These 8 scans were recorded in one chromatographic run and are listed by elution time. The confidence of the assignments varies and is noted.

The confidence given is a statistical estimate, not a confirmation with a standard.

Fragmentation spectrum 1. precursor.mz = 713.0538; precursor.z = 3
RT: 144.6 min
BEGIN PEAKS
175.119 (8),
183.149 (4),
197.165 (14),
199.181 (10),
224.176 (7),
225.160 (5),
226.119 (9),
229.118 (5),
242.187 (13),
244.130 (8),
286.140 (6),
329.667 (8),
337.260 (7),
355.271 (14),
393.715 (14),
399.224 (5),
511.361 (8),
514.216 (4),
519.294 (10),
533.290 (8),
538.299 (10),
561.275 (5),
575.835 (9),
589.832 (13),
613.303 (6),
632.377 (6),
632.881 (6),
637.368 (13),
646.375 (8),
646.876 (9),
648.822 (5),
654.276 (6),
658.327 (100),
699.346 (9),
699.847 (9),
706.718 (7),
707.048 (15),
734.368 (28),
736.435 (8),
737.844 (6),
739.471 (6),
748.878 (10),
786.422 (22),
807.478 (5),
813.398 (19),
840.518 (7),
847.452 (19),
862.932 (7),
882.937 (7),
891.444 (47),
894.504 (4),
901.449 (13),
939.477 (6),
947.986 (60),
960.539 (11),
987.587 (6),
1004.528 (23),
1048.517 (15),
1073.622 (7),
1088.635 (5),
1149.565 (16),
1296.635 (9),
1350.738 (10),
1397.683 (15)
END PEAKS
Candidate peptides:
#1 KLIGVEVTFTFDKPANSNR with an M+1 precursor | 99%
Formula: C96H154N26O29
Monoisotopic mass: 2135.1375 Da
Peaks accounted for:
BEGIN PEAKS
175.119 (8) y1,
183.149 (4) ?,
197.165 (14) ?,
199.181 (10) ?,
224.176 (7) b2-H2O,
225.160 (5) b2-NH3,
226.119 (9) ?,
229.118 (5) int(VE),
242.187 (13) b2,
244.130 (8) int(DK),
286.140 (6) int(GVE),
329.667 (8) y6 2+,
337.260 (7) b3-H2O,
355.271 (14) b3,
393.715 (14) y7 2+,
399.224 (5) int(IGVE),
511.361 (8) b5,
514.216 (4) ?,
519.294 (10) ?,
533.290 (8) ?,
538.299 (10) ?,
561.275 (5) y5,
575.835 (9) ?,
589.832 (13) ?,
613.303 (6) ?,
632.377 (6) ?,
632.881 (6) ?,
637.368 (13) ?,
646.375 (8) ?,
646.876 (9) ?,
648.822 (5) y11 2+,
654.276 (6) ?,
658.327 (100) y6,
699.346 (9) y12 2+,
699.847 (9) y12 2+ isotope,
706.718 (7) p-H2O 3+,
707.048 (15) p-NH3 3+,
734.368 (28) ?,
736.435 (8) ?,
737.844 (6) ?,
739.471 (6) b7,
748.878 (10) y13 2+,
786.422 (22) y7,
807.478 (5) ?,
813.398 (19) y14 2+,
840.518 (7) b8,
847.452 (19) ?,
862.932 (7) y15 2+,
882.937 (7) y16-NH3 2+,
891.444 (47) y16 2+,
894.504 (4) ?,
901.449 (13) y8,
939.477 (6) y17-NH3 2+,
947.986 (60) y17 2+,
960.539 (11) ?,
987.587 (6) b9,
1004.528 (23) y18 2+,
1048.517 (15) y9,
1073.622 (7) ?,
1088.635 (5) b10,
1149.565 (16) y10,
1296.635 (9) y11,
1350.738 (10) b12,
1397.683 (15) y12
END PEAKS

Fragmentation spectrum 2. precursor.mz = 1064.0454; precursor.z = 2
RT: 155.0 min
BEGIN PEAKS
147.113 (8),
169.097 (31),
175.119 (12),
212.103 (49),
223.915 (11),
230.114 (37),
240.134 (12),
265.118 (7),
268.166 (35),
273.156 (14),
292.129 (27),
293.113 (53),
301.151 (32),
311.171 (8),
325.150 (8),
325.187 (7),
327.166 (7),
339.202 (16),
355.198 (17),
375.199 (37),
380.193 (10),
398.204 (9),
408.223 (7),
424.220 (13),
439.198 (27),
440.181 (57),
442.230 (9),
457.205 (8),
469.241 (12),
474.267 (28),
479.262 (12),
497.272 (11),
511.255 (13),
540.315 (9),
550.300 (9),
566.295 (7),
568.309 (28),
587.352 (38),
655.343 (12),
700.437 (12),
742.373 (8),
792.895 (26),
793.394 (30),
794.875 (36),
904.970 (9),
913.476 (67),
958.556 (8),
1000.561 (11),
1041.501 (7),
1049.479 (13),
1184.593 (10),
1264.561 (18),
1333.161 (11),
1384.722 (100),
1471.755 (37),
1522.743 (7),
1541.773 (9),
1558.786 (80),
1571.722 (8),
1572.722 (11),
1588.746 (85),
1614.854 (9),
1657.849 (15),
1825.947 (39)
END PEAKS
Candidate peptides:
#1 ASAAPAVSSPSAENWILVNNK with an M+1 precursor | 99%
Formula: C93H148N26O31
Monoisotopic mass: 2125.0804 Da
Peaks accounted for:
BEGIN PEAKS
147.113 (8) y1,
169.097 (31) int(AP),
175.119 (12) ?,
212.103 (49) b3-H2O,
223.915 (11) ?,
230.114 (37) b3,
240.134 (12) int(AAP),
265.118 (7) ?,
268.166 (35) int(PAV),
273.156 (14) a4,
292.129 (27) ?,
293.113 (53) ?,
301.151 (32) b4,
311.171 (8) int(AAPA),
325.150 (8) ?,
325.187 (7) ?,
327.166 (7) int(SAAP),
339.202 (16) int(APAV),
355.198 (17) int(PAVS),
375.199 (37) y3,
380.193 (10) b5-H2O,
398.204 (9) b5,
408.223 (7) ?,
424.220 (13) ?,
439.198 (27) ?,
440.181 (57) ?,
442.230 (9) int(PAVSS),
457.205 (8) ?,
469.241 (12) b6,
474.267 (28) y4,
479.262 (12) ?,
497.272 (11) ?,
511.255 (13) ?,
540.315 (9) a7,
550.300 (9) b7-H2O,
566.295 (7) ?,
568.309 (28) b7,
587.352 (38) y5,
655.343 (12) b8,
700.437 (12) y6,
742.373 (8) b9,
792.895 (26) ?,
793.394 (30) ?,
794.875 (36) ?,
904.970 (9) y17-NH3 2+,
913.476 (67) y17 2+,
958.556 (8) ?,
1000.561 (11) y8,
1041.501 (7) ?,
1049.479 (13) ?,
1184.593 (10) ?,
1264.561 (18) ?,
1333.161 (11) ?,
1384.722 (100) y12,
1471.755 (37) y13,
1522.743 (7) ?,
1541.773 (9) y14-NH3,
1558.786 (80) y14,
1571.722 (8) ?,
1572.722 (11) ?,
1588.746 (85) ?,
1614.854 (9) ?,
1657.849 (15) y15,
1825.947 (39) y17
END PEAKS

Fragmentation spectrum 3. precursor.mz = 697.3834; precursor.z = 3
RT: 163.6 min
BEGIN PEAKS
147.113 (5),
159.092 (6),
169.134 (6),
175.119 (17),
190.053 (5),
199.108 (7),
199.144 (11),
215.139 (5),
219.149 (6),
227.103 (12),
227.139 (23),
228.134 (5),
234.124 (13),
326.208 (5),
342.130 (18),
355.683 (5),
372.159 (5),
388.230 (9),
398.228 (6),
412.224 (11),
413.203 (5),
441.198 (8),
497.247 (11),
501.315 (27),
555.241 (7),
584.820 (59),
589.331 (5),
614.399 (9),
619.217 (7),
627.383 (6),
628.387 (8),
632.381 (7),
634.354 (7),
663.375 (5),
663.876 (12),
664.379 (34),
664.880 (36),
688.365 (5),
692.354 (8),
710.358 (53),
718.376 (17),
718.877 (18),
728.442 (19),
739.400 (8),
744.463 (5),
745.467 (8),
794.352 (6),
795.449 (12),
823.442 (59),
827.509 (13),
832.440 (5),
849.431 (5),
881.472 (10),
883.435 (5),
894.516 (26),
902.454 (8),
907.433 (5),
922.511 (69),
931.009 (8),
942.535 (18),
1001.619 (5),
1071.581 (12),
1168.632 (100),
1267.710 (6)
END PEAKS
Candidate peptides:
#1 RQPN(+0.98)GVGIVPEDVNIIVNR | 75%
#2 RQ(+0.98)PNGVGIVPEDVNIIVNR | 15%
The doubt is over which residue is modified.
Peaks accounted for, assuming the first:
BEGIN PEAKS
147.113 (5) ?,
159.092 (6) ?,
169.134 (6) ?,
175.119 (17) y1,
190.053 (5) ?,
199.108 (7) int(PE-CO),
199.144 (11) ?,
215.139 (5) ?,
219.149 (6) ?,
227.103 (12) int(PE),
227.139 (23) ?,
228.134 (5) int(NI),
234.124 (13) ?,
326.208 (5) ?,
342.130 (18) int(PED),
355.683 (5) b7 2+,
372.159 (5) ?,
388.230 (9) y3,
398.228 (6) ?,
412.224 (11) b8 2+,
413.203 (5) ?,
441.198 (8) int(VPED),
497.247 (11) b4,
501.315 (27) y4,
555.241 (7) int(PEDVN),
584.820 (59) y10 2+,
589.331 (5) ?,
614.399 (9) y5,
619.217 (7) ?,
627.383 (6) ?,
628.387 (8) ?,
632.381 (7) ?,
634.354 (7) y11 2+,
663.375 (5) ?,
663.876 (12) ?,
664.379 (34) ?,
664.880 (36) ?,
688.365 (5) ?,
692.354 (8) b7-H2O,
710.358 (53) b7,
718.376 (17) ?,
718.877 (18) ?,
728.442 (19) y6,
739.400 (8) ?,
744.463 (5) ?,
745.467 (8) ?,
794.352 (6) ?,
795.449 (12) a8,
823.442 (59) b8,
827.509 (13) y7,
832.440 (5) ?,
849.431 (5) ?,
881.472 (10) ?,
883.435 (5) ?,
894.516 (26) a9,
902.454 (8) ?,
907.433 (5) ?,
922.511 (69) b9,
931.009 (8) ?,
942.535 (18) y8,
1001.619 (5) ?,
1071.581 (12) y9,
1168.632 (100) y10,
1267.710 (6) y11
END PEAKS

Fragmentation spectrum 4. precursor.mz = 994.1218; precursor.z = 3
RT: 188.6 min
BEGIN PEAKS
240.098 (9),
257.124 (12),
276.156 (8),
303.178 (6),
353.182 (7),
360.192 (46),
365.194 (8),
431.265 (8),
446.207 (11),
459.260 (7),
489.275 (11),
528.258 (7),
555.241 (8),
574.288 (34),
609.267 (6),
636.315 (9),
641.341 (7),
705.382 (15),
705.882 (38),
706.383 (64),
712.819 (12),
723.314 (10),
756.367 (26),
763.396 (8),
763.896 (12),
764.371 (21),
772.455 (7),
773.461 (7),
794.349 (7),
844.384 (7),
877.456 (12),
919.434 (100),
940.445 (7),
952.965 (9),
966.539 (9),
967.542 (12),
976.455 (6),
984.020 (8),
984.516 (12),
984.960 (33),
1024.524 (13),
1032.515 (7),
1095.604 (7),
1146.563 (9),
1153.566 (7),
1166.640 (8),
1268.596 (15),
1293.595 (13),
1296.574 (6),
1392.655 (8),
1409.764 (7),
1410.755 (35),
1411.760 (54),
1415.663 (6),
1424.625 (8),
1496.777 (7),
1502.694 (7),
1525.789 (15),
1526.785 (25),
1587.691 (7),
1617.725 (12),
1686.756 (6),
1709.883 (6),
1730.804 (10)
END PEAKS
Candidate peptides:
#1 NIHYLDPSC(+125.05)QQYVM(+15.99)NIPVNYC(+125.05)AK with an M+1 precursor | 99%
Formula: C132H195N33O40S3
Monoisotopic mass: 2978.3401 Da
Peaks accounted for:
BEGIN PEAKS
240.098 (9) ?,
257.124 (12) ?,
276.156 (8) ?,
303.178 (6) ?,
353.182 (7) ?,
360.192 (46) ?,
365.194 (8) b3,
431.265 (8) ?,
446.207 (11) y3,
459.260 (7) ?,
489.275 (11) ?,
528.258 (7) b4,
555.241 (8) ?,
574.288 (34) ?,
609.267 (6) y4,
636.315 (9) ?,
641.341 (7) b5,
705.382 (15) ?,
705.882 (38) ?,
706.383 (64) ?,
712.819 (12) b11 2+,
723.314 (10) y5,
756.367 (26) b6,
763.396 (8) ?,
763.896 (12) ?,
764.371 (21) ?,
772.455 (7) ?,
773.461 (7) ?,
794.349 (7) b12 2+,
844.384 (7) ?,
877.456 (12) ?,
919.434 (100) y7,
940.445 (7) b8,
952.965 (9) ?,
966.539 (9) ?,
967.542 (12) ?,
976.455 (6) ?,
984.020 (8) ?,
984.516 (12) ?,
984.960 (33) ?,
1024.524 (13) ?,
1032.515 (7) y8,
1095.604 (7) ?,
1146.563 (9) y9,
1153.566 (7) ?,
1166.640 (8) ?,
1268.596 (15) ?,
1293.595 (13) y10,
1296.574 (6) b10,
1392.655 (8) y11,
1409.764 (7) ?,
1410.755 (35) ?,
1411.760 (54) ?,
1415.663 (6) ?,
1424.625 (8) b11,
1496.777 (7) ?,
1502.694 (7) ?,
1525.789 (15) ?,
1526.785 (25) ?,
1587.691 (7) b12,
1617.725 (12) ?,
1686.756 (6) b13,
1709.883 (6) ?,
1730.804 (10) ?
END PEAKS

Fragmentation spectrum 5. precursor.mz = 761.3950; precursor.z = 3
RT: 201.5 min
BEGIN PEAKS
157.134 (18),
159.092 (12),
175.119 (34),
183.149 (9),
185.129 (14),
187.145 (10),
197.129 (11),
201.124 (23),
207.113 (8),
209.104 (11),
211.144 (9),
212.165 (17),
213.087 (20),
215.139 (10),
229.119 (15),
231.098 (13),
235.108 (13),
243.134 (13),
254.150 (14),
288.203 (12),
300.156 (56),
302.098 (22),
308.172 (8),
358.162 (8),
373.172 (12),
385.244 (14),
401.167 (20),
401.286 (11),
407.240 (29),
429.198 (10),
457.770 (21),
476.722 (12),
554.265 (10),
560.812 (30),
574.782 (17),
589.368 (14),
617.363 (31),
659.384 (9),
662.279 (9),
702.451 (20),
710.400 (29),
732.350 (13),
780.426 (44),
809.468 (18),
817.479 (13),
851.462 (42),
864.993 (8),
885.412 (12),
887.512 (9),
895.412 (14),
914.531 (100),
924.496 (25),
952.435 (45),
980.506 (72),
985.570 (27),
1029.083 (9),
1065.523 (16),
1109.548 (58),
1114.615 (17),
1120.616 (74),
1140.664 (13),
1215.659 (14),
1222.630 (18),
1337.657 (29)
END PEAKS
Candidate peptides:
#1 HAVVPC(+125.05)YGLTEAPDISTIIR with an M+2 precursor | 99%
Formula: C102H162N26O31S
Monoisotopic mass: 2279.1620 Da
Peaks accounted for:
BEGIN PEAKS
157.134 (18) ?,
159.092 (12) ?,
175.119 (34) y1,
183.149 (9) ?,
185.129 (14) ?,
187.145 (10) ?,
197.129 (11) ?,
201.124 (23) ?,
207.113 (8) ?,
209.104 (11) b2,
211.144 (9) ?,
212.165 (17) ?,
213.087 (20) ?,
215.139 (10) ?,
229.119 (15) ?,
231.098 (13) ?,
235.108 (13) ?,
243.134 (13) ?,
254.150 (14) ?,
288.203 (12) y2,
300.156 (56) ?,
302.098 (22) ?,
308.172 (8) b3,
358.162 (8) ?,
373.172 (12) ?,
385.244 (14) ?,
401.167 (20) ?,
401.286 (11) y3,
407.240 (29) b4,
429.198 (10) ?,
457.770 (21) y8 2+,
476.722 (12) b8 2+,
554.265 (10) ?,
560.812 (30) ?,
574.782 (17) b10-H2O 2+,
589.368 (14) y5,
617.363 (31) ?,
659.384 (9) ?,
662.279 (9) ?,
702.451 (20) y6,
710.400 (29) ?,
732.350 (13) b6,
780.426 (44) ?,
809.468 (18) ?,
817.479 (13) y7,
851.462 (42) ?,
864.993 (8) ?,
885.412 (12) ?,
887.512 (9) ?,
895.412 (14) b7,
914.531 (100) y8,
924.496 (25) ?,
952.435 (45) b8,
980.506 (72) ?,
985.570 (27) y9,
1029.083 (9) ?,
1065.523 (16) b9,
1109.548 (58) ?,
1114.615 (17) y10,
1120.616 (74) ?,
1140.664 (13) ?,
1215.659 (14) y11,
1222.630 (18) ?,
1337.657 (29) ?
END PEAKS

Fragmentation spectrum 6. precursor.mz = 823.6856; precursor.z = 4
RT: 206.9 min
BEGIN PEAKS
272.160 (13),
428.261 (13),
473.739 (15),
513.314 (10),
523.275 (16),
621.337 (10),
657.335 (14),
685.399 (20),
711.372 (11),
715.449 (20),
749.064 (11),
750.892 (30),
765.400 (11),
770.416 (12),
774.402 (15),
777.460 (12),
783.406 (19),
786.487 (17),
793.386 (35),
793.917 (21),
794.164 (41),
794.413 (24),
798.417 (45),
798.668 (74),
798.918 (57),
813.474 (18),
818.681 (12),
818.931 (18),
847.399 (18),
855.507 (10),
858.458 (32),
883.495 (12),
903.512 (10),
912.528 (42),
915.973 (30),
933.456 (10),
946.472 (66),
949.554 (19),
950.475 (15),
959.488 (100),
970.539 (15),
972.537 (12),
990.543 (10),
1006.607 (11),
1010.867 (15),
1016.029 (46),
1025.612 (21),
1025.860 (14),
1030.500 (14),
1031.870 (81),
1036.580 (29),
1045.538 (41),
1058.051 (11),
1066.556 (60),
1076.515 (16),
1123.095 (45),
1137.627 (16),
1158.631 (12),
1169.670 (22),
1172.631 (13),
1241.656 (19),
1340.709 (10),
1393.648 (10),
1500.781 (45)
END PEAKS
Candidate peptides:
#1 VPPM(+15.99)GLATYVLTISDSKPEHTSYASNLLLR with an M+2 precursor | 95%
Formula: C147H237N37O46S
Monoisotopic mass: 3288.7064 Da
Peaks accounted for:
BEGIN PEAKS
272.160 (13) ?,
428.261 (13) ?,
473.739 (15) ?,
513.314 (10) ?,
523.275 (16) ?,
621.337 (10) ?,
657.335 (14) ?,
685.399 (20) ?,
711.372 (11) y19 3+,
715.449 (20) y6,
749.064 (11) y20 3+,
750.892 (30) y13 2+,
765.400 (11) b8-H2O,
770.416 (12) ?,
774.402 (15) ?,
777.460 (12) ?,
783.406 (19) b8,
786.487 (17) y7,
793.386 (35) ?,
793.917 (21) ?,
794.164 (41) ?,
794.413 (24) ?,
798.417 (45) y29 4+,
798.668 (74) y29 4+ isotope,
798.918 (57) y29 4+ 2nd isotope,
813.474 (18) ?,
818.681 (12) p-H2O 4+,
818.931 (18) p-NH3 4+,
847.399 (18) ?,
855.507 (10) ?,
858.458 (32) y15 2+,
883.495 (12) ?,
903.512 (10) ?,
912.528 (42) ?,
915.973 (30) y16 2+,
933.456 (10) ?,
946.472 (66) b9,
949.554 (19) y8,
950.475 (15) y17-H2O 2+,
959.488 (100) y17 2+,
970.539 (15) ?,
972.537 (12) ?,
990.543 (10) ?,
1006.607 (11) ?,
1010.867 (15) ?,
1016.029 (46) y18 2+,
1025.612 (21) ?,
1025.860 (14) ?,
1030.500 (14) ?,
1031.870 (81) y28 3+,
1036.580 (29) y9,
1045.538 (41) b10,
1058.051 (11) ?,
1066.556 (60) y19 2+,
1076.515 (16) ?,
1123.095 (45) y20 2+,
1137.627 (16) y10,
1158.631 (12) b11,
1169.670 (22) ?,
1172.631 (13) y21 2+,
1241.656 (19) b12-H2O,
1340.709 (10) ?,
1393.648 (10) ?,
1500.781 (45) y13
END PEAKS

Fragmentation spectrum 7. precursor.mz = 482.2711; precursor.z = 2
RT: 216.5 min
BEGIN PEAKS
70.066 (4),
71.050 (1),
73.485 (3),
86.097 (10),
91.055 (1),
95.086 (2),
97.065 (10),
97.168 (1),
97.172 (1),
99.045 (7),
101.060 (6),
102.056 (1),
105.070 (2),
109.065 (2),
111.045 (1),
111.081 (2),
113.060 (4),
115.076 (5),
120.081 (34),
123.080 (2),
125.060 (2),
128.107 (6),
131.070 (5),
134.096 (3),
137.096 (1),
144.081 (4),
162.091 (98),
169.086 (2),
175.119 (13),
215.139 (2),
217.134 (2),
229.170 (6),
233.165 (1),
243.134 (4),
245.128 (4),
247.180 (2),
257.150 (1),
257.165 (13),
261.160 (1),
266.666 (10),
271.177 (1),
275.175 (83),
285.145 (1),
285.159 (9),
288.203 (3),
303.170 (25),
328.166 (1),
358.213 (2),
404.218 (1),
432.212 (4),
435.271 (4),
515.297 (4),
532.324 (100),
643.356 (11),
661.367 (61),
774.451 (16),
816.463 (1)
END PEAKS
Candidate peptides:
#1 (+42.01)-FLEPFLR | 85%
Formula: C48H70N10O11
Monoisotopic mass: 962.5226 Da
Mass error: +5.3 ppm
Peaks accounted for:
BEGIN PEAKS
70.066 (4) immonium P,
71.050 (1) ?,
73.485 (3) ?,
86.097 (10) immonium L/I,
91.055 (1) ?,
95.086 (2) ?,
97.065 (10) ?,
97.168 (1) ?,
97.172 (1) ?,
99.045 (7) ?,
101.060 (6) ?,
102.056 (1) immonium E,
105.070 (2) ?,
109.065 (2) ?,
111.045 (1) ?,
111.081 (2) ?,
113.060 (4) ?,
115.076 (5) ?,
120.081 (34) immonium F,
123.080 (2) ?,
125.060 (2) ?,
128.107 (6) ?,
131.070 (5) ?,
134.096 (3) ?,
137.096 (1) ?,
144.081 (4) ?,
162.091 (98) a1,
169.086 (2) ?,
175.119 (13) y1,
215.139 (2) int(LE-CO),
217.134 (2) int(PF-CO),
229.170 (6) ?,
233.165 (1) int(FL-CO),
243.134 (4) int(LE),
245.128 (4) int(PF),
247.180 (2) ?,
257.150 (1) ?,
257.165 (13) ?,
261.160 (1) int(FL),
266.666 (10) y4 2+,
271.177 (1) y2-NH3,
275.175 (83) a2,
285.145 (1) ?,
285.159 (9) b2-H2O,
288.203 (3) y2,
303.170 (25) b2,
328.166 (1) ?,
358.213 (2) int(PFL),
404.218 (1) a3,
432.212 (4) b3,
435.271 (4) y3,
515.297 (4) y4-NH3,
532.324 (100) y4,
643.356 (11) y5-H2O,
661.367 (61) y5,
774.451 (16) y6,
816.463 (1) ?
END PEAKS

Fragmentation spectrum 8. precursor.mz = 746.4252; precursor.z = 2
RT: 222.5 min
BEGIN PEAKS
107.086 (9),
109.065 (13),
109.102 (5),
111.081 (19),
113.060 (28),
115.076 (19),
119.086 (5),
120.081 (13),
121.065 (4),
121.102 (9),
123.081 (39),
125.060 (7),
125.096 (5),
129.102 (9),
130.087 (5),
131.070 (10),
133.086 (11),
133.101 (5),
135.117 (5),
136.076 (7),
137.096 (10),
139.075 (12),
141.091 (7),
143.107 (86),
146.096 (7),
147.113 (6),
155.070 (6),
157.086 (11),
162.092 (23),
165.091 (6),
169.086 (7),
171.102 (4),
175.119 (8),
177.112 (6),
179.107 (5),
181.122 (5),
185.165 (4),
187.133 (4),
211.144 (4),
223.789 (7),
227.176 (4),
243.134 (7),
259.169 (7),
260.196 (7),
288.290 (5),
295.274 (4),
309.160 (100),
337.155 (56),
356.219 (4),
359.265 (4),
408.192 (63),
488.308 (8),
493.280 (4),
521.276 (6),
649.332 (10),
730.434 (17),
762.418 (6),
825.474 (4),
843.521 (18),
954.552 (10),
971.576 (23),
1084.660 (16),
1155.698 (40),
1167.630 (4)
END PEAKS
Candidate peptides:
#1 (+26.02)-FYALQILEEVIK | 80%
Peaks accounted for:
BEGIN PEAKS
107.086 (9) ?,
109.065 (13) ?,
109.102 (5) ?,
111.081 (19) ?,
113.060 (28) ?,
115.076 (19) ?,
119.086 (5) ?,
120.081 (13) immonium F,
121.065 (4) ?,
121.102 (9) ?,
123.081 (39) ?,
125.060 (7) ?,
125.096 (5) ?,
129.102 (9) y1-H2O,
130.087 (5) y1-NH3,
131.070 (10) ?,
133.086 (11) ?,
133.101 (5) ?,
135.117 (5) ?,
136.076 (7) immonium Y,
137.096 (10) ?,
139.075 (12) ?,
141.091 (7) ?,
143.107 (86) ?,
146.096 (7) a1,
147.113 (6) y1,
155.070 (6) ?,
157.086 (11) ?,
162.092 (23) ?,
165.091 (6) ?,
169.086 (7) ?,
171.102 (4) ?,
175.119 (8) ?,
177.112 (6) ?,
179.107 (5) ?,
181.122 (5) ?,
185.165 (4) ?,
187.133 (4) ?,
211.144 (4) ?,
223.789 (7) ?,
227.176 (4) int(IL),
243.134 (7) int(LE),
259.169 (7) ?,
260.196 (7) y2,
288.290 (5) ?,
295.274 (4) ?,
309.160 (100) a2,
337.155 (56) b2,
356.219 (4) int(ILE),
359.265 (4) y3,
408.192 (63) b3,
488.308 (8) y4,
493.280 (4) a4,
521.276 (6) b4,
649.332 (10) b5,
730.434 (17) y6,
762.418 (6) b6,
825.474 (4) ?,
843.521 (18) y7,
954.552 (10) y8-NH3,
971.576 (23) y8,
1084.660 (16) y9,
1155.698 (40) y10,
1167.630 (4) ?
END PEAKS

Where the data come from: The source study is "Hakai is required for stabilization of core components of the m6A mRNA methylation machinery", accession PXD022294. Origin (species): Drosophila melanogaster. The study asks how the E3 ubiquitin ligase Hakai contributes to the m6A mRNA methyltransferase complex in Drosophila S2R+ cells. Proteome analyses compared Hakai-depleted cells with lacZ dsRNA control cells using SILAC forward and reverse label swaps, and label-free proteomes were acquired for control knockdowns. Sample details: strain: S2R+; material: cells; genotype: control knockdown (lacZ dsRNA). Proteins were subjected to digestion with trypsin. These are HCD spectra acquired on Q Exactive Plus.